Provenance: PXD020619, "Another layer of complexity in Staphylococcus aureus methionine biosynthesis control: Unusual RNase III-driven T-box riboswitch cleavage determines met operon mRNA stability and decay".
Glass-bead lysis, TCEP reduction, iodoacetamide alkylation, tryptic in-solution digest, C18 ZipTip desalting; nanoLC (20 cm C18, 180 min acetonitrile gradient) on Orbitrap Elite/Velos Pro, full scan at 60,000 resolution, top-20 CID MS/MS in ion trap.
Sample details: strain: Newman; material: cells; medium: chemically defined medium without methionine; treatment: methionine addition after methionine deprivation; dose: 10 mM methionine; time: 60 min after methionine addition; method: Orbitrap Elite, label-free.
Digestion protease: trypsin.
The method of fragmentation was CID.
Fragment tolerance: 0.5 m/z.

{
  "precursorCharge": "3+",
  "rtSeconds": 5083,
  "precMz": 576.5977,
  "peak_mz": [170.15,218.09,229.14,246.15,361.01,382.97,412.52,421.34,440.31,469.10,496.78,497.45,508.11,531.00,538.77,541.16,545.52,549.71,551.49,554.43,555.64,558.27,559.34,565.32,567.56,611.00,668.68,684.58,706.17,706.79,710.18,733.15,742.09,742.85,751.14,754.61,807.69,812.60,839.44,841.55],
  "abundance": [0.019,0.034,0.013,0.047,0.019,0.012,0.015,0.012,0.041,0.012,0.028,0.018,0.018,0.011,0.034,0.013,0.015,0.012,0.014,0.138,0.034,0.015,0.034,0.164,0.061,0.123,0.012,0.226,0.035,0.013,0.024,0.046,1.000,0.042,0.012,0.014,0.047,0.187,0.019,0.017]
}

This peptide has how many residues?
The peptide is 14 residues long.

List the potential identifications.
{"NMDFLDIDKDM[Oxidation]AQR": 0.99}

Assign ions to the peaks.
- y7²⁺, 440.31
- y8²⁺, 496.78
- y9²⁺, 554.43
- y10²⁺, 611.00
- y11²⁺, 684.58
- y12²⁺, 742.09
- y13²⁺, 807.69
- b2, 246.15
- a2, 218.09

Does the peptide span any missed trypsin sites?
1 found, after K9.

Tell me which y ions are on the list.
y7, y8, y9, y10, y11, y12 and y13.

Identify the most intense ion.
m/z 742.09 is assigned as y12²⁺, that is, the last 12 residues (DFLDIDKDMAQR), charge 2+.

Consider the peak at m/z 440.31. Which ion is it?
m/z 440.31 is labelled y7²⁺, which refers to the last 7 residues (DKDMAQR), charge 2+.